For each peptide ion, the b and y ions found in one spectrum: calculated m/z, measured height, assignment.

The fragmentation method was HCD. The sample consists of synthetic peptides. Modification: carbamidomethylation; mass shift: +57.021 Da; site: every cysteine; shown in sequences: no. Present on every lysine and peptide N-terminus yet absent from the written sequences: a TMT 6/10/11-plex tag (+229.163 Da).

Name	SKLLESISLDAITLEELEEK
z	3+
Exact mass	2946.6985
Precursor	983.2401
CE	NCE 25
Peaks
1332.746: 13 = y9+
1286.722: 25 = b19++
1222.201: 34 = b18++
1219.662: 61 = y8+
1157.680: 37 = b17++
1118.614: 27 = y7+
1101.138: 71 = b16++
1036.616: 48 = b15++
1005.530: 49 = y6+
972.095: 22 = b14++
915.553: 60 = b13++
876.488: 36 = y5+
865.029: 100 = b12++
808.487: 77 = b11++
772.969: 39 = b10++
747.445: 34 = y4+
715.455: 13 = b9++
658.913: 11 = b8++
634.361: 51 = y3+
615.397: 10 = b7++
610.335: 12 = y8++
515.339: 8 = b5++
505.318: 31 = y2+
376.276: 26 = y1+
//

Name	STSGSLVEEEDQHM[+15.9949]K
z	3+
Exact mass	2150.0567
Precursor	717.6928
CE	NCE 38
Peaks
1491.701: 6 = b12+
1389.652: 1 = y9+
1363.643: 17 = b11+
1248.616: 6 = b10+
1119.573: 12 = b9+
1032.498: 3 = y6+
990.531: 30 = b8+
903.456: 4 = y5+
861.488: 51 = b7+
814.884: 9 = b13++
788.429: 4 = y4+
762.419: 100 = b6+
660.370: 16 = y3+
649.335: 74 = b5+
645.795: 1 = y8++
581.274: 3 = y7++
562.303: 13 = b4+
523.311: 32 = y2+
516.753: 3 = y6++
505.282: 10 = b3+
452.231: 6 = y5++
418.250: 9 = b2+
394.718: 1 = y4++
376.276: 66 = y1+
330.689: 25 = y3++
317.202: 9 = b1+
//

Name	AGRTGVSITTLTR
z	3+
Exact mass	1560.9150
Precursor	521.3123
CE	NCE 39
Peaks
1173.679: 2 = b10+
1048.600: 9 = y10+
947.552: 9 = y9+
890.531: 4 = y8+
858.500: 2 = b7+
791.462: 40 = y7+
771.467: 1 = b6+
704.430: 61 = y6+
694.409: 23 = b12++
672.399: 12 = b5+
643.885: 25 = b11++
631.365: 5 = y12++
591.346: 73 = y5+
587.343: 77 = b10++
536.819: 39 = b9++
490.298: 27 = y4+
486.295: 20 = b8++
429.753: 30 = b7++
389.251: 13 = y3+
386.237: 6 = b6++
358.229: 8 = b2+
336.703: 7 = b5++
308.192: 3 = b4++
301.207: 7 = b1+
276.167: 12 = y2+
257.669: 24 = b3++
175.119: 100 = y1+
//

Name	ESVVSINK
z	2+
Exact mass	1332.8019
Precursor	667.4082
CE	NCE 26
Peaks
975.604: 55 = y7+
958.541: 14 = b7+
844.498: 34 = b6+
789.503: 63 = y5+
731.414: 29 = b5+
690.435: 100 = y4+
644.382: 94 = b4+
603.403: 15 = y3+
545.313: 80 = b3+
490.319: 52 = y2+
446.245: 15 = b2+
376.276: 28 = y1+
359.213: 52 = b1+
//

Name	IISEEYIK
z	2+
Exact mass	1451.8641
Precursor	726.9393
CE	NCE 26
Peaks
1110.624: 67 = y7+
1077.603: 33 = b7+
997.540: 54 = y6+
964.519: 19 = b6+
910.508: 15 = y5+
801.456: 37 = b5+
781.466: 32 = y4+
672.413: 29 = b4+
652.423: 40 = y3+
543.370: 18 = b3+
489.360: 22 = y2+
456.338: 62 = b2+
376.276: 67 = y1+
343.254: 100 = b1+
//